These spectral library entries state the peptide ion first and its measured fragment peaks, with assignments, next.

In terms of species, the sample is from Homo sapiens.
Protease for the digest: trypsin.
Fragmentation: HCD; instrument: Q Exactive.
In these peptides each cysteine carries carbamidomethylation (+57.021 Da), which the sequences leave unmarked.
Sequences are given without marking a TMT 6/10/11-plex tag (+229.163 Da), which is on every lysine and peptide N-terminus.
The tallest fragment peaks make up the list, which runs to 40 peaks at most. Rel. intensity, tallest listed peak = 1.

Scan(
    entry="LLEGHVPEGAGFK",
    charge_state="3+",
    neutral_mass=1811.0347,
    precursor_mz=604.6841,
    peak_list=[
    (120.081, 0.27, "immonium F"),
    (136.076, 0.06),
    (167.093, 0.08),
    (175.119, 0.07),
    (184.097, 0.10),
    (199.108, 0.20, "PE-CO internal"),
    (227.103, 0.19, "PE internal"),
    (230.170, 0.76, "cleaved tag"),
    (247.129, 0.12),
    (248.181, 0.83),
    (284.124, 0.15, "PEG internal"),
    (315.259, 0.09, "a(1)+"),
    (343.254, 0.20, "b(1)+"),
    (348.177, 0.08),
    (358.229, 0.10),
    (359.213, 0.06),
    (376.237, 0.56),
    (376.275, 0.48, "y(1)+"),
    (390.234, 0.26, "b(5)++"),
    (456.339, 0.18, "b(2)+"),
    (457.297, 0.11),
    (523.344, 0.12, "y(2)+"),
    (547.340, 0.09),
    (580.366, 0.32, "y(3)+"),
    (585.381, 0.30, "b(3)+"),
    (642.403, 1.00, "b(4)+"),
    (651.404, 0.10, "y(4)+"),
    (661.386, 0.06),
    (662.366, 0.09),
    (708.425, 0.46, "y(5)+"),
    (735.474, 0.07),
    (751.467, 0.34, "a(5)+"),
    (762.435, 0.08),
    (779.462, 0.41, "b(5)+"),
    (785.424, 0.16),
    (790.431, 0.16),
    (837.468, 0.22, "y(6)+"),
    (898.509, 0.07),
    (899.512, 0.07),
    (934.520, 0.32, "y(7)+")
]
)
Match confidence: near certain

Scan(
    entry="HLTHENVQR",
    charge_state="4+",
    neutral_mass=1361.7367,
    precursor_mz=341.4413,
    peak_list=[
    (120.081, 0.06),
    (167.092, 0.06),
    (170.121, 1.00),
    (175.119, 0.35, "y(1)+"),
    (184.118, 0.22, "b(1)++"),
    (230.170, 0.66, "cleaved tag"),
    (230.813, 0.14),
    (239.114, 0.10, "TH internal"),
    (240.145, 0.05, "b(4)+++"),
    (248.180, 0.06),
    (251.645, 0.06),
    (262.652, 0.05),
    (269.124, 0.06),
    (269.168, 0.15),
    (276.658, 0.19),
    (286.151, 0.30, "y(2)-NH3+"),
    (303.177, 0.28, "y(2)+"),
    (312.195, 0.11),
    (323.703, 0.06),
    (324.167, 0.06),
    (328.226, 0.05),
    (334.860, 0.05),
    (336.711, 0.09),
    (339.234, 0.16, "a(1)+"),
    (345.716, 0.14),
    (356.239, 0.05),
    (367.229, 0.71, "b(1)+"),
    (373.688, 0.05),
    (376.276, 0.52),
    (402.247, 0.12, "y(3)+"),
    (456.232, 0.06),
    (480.313, 0.33, "b(2)+"),
    (481.256, 0.10, "b(6)++"),
    (487.307, 0.12),
    (516.290, 0.12, "y(4)+"),
    (537.335, 0.05),
    (563.349, 0.22, "b(3)-H2O+"),
    (581.361, 0.21, "b(3)+"),
    (603.301, 0.06),
    (645.335, 0.05, "y(5)+")
]
)
Match confidence: near certain

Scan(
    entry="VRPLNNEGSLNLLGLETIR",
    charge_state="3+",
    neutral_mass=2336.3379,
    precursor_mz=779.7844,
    peak_list=[
    (120.081, 0.13),
    (136.076, 0.13),
    (171.113, 0.10, "LG internal"),
    (175.119, 0.38, "y(1)+"),
    (228.134, 0.13, "LN internal"),
    (230.170, 0.52, "cleaved tag"),
    (248.180, 0.28),
    (257.171, 0.11),
    (376.275, 0.45),
    (389.251, 0.20, "y(3)+"),
    (448.287, 0.11),
    (468.313, 0.21, "b(2)-NH3+"),
    (512.808, 0.35),
    (513.338, 0.19),
    (526.805, 0.24, "b(7)++"),
    (555.316, 0.29, "b(8)++"),
    (584.835, 0.32),
    (589.827, 0.18, "b(9)-H2O++"),
    (598.833, 0.56, "b(9)++"),
    (641.376, 0.12),
    (655.375, 0.24, "b(10)++"),
    (688.399, 0.74, "y(6)+"),
    (704.386, 0.10),
    (712.396, 1.00, "b(11)++"),
    (768.938, 0.30, "b(12)++"),
    (774.113, 0.24, "p-NH3+++"),
    (792.494, 0.11, "b(5)-NH3+"),
    (801.483, 0.62, "y(7)+"),
    (825.478, 0.12, "b(13)++"),
    (853.991, 0.15, "b(14)++"),
    (914.566, 0.37, "y(8)+"),
    (1028.610, 0.37, "y(9)+"),
    (1090.613, 0.16),
    (1092.607, 0.14, "b(8)-NH3+"),
    (1141.700, 0.11, "y(10)+"),
    (1196.663, 0.15, "b(9)+"),
    (1240.573, 0.10),
    (1241.574, 0.16),
    (1281.744, 0.12),
    (1285.746, 0.21, "y(12)+")
]
)
Match confidence: near certain